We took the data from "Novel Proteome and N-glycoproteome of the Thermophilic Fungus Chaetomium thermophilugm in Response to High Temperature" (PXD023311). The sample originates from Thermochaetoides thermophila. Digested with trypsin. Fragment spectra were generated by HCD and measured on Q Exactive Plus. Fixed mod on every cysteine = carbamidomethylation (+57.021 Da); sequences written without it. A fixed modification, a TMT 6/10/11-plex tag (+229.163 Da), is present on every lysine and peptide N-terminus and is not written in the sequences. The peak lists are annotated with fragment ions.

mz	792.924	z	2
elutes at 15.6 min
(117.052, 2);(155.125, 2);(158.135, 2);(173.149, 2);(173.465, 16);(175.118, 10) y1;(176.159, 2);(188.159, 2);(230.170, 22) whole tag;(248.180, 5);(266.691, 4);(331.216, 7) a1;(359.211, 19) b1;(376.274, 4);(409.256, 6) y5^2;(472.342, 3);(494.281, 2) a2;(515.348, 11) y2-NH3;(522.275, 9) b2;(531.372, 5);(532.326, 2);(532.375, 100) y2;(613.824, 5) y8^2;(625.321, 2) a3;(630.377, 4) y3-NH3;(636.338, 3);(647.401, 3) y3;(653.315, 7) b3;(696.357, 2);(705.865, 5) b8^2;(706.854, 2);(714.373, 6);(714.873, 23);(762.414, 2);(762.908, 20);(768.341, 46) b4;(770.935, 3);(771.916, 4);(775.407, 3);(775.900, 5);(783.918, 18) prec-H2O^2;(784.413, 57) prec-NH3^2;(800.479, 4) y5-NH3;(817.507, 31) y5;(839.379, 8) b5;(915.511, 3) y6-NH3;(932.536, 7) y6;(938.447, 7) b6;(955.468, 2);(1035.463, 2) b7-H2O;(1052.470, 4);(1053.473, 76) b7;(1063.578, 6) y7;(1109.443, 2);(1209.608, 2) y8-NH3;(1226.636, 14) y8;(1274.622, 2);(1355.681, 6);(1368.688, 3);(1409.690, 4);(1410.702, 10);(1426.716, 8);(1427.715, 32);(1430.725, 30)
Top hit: EYMDAVDKR - 99%
PTMs: only the fixed ones | Molecular formula: C63[13C]8H115N15[15N]2O21S | Theoretical neutral mass: 1583.8383 Da | Cleavages seen: 8 of 8 | Protein's organism: Chaetomium thermophilum | Precursor neutral mass: 1583.833 Da